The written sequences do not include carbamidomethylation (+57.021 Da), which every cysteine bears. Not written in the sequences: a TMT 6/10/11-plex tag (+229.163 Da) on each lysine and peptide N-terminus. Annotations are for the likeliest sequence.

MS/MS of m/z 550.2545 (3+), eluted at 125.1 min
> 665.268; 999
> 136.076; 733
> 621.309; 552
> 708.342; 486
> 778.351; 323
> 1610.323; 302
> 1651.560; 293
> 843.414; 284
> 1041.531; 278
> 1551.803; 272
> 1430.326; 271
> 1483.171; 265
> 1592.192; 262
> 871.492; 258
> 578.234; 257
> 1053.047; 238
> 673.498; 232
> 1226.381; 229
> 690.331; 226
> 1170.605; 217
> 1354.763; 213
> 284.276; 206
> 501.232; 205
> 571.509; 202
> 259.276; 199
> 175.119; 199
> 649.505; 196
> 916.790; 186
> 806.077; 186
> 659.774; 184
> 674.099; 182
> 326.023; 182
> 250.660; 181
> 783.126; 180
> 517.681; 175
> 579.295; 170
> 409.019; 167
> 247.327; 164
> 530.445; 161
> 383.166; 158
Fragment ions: 175.119 y1 +R, 578.234 y4 +CQD, 665.268 y5 +S, 778.351 y6 +I, 621.309 b3 +DFE, 708.342 b4 +S, 690.331 b4-H2O, 136.076 Imm-Y
ID: DFESYISCQDR
Match confidence: almost certain
Competing matches: none
Calculated mass: 1647.7402 Da
Precursor error: +0.9 ppm
Intensity explained: 35%
Observed mass: 1647.742 Da
Order not fixed by the main ion series: D1-E3, C8-D10

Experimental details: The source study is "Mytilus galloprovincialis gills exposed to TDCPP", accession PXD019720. Species: Mytilus galloprovincialis. Conditions of this sample: run type: fraction series; material: gills; mixed conditions: control, solvent control (acetone) and TDCPP 10 µg/L at 7 and 28 days; extract: high pH reversed-phase peptide fraction; fraction: fraction 2. The proteins underwent trypsin digestion. Instrument | LTQ Orbitrap Elite.